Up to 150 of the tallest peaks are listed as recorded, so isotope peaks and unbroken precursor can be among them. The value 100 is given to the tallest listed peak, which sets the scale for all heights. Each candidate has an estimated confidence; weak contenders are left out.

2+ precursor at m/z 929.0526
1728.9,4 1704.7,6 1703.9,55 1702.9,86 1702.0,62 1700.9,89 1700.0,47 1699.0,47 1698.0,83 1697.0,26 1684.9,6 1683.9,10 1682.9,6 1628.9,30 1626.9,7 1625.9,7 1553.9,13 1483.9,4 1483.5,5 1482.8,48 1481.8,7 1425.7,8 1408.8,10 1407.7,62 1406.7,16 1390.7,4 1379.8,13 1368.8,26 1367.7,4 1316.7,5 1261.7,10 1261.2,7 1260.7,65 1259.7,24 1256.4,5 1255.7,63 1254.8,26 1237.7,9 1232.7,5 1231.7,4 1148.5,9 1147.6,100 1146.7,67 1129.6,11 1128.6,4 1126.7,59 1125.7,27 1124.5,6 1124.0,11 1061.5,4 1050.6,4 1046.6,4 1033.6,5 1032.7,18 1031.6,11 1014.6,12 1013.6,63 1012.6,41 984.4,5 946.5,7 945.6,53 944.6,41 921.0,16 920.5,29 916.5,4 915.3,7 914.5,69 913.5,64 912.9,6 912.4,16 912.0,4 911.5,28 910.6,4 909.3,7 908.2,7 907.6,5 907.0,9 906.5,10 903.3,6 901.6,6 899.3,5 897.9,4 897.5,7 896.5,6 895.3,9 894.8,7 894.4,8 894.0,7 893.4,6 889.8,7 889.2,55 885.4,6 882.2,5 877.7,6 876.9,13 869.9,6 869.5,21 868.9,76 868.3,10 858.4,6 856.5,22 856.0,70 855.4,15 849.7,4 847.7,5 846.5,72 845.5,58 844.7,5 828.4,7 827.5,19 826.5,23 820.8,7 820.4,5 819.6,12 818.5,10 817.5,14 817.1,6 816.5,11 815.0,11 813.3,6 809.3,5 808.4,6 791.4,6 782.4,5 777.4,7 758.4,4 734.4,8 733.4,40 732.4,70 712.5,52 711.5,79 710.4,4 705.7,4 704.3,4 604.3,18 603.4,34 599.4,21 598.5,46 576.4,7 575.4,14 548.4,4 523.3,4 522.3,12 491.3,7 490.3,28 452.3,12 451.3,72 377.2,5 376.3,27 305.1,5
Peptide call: [TMTpro]-ANIEIVSDLFK[TMTpro], probability 0.99
Mods: a TMTpro tag on the N-terminus and a TMTpro tag on K11
Error: +0.1 ppm
Intensity explained: 32%
Backbone bonds with an ion: 10 of 10
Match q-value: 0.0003
Neutral mass: 1856.091 Da
Residues whose order the peaks leave open: none
Explained peaks: 376.3 = b(1); 377.2 = b(1) isotope; 451.3 = y(1); 452.3 = y(1) isotope; 490.3 = b(2); 491.3 = b(2) isotope; 575.4 = a(3); 598.5 = y(2); 599.4 = y(2) isotope; 603.4 = b(3); 604.3 = b(3) isotope; 704.3 = a(4); 711.5 = y(3); 732.4 = b(4); 733.4 = b(4) isotope; 808.4 = y(4)-H2O; 817.5 = a(5); 826.5 = y(4); 845.5 = b(5); 913.5 = y(5); 944.6 = b(6); 1012.6 = y(6); 1013.6 = b(7)-H2O; 1031.6 = b(7); 1125.7 = y(7); 1128.6 = b(8)-H2O; 1129.6 = b(8)-NH3; 1146.7 = b(8); 1231.7 = a(9); 1237.7 = y(8)-NH3; 1254.8 = y(8); 1259.7 = b(9); 1367.7 = y(9); 1406.7 = b(10); 1481.8 = y(10)

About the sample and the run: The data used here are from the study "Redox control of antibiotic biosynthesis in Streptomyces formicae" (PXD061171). The sample was sourced from Streptomyces formicae. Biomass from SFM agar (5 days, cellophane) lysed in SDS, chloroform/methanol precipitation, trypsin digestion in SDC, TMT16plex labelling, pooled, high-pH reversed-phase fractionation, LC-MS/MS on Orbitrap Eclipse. The sample: material: whole-cell biomass; medium: SFM agar; time: 5 days growth. Protease for the digest: trypsin. Acquired on Orbitrap Eclipse with CID. Expect fragment mass errors of up to 0.5 m/z.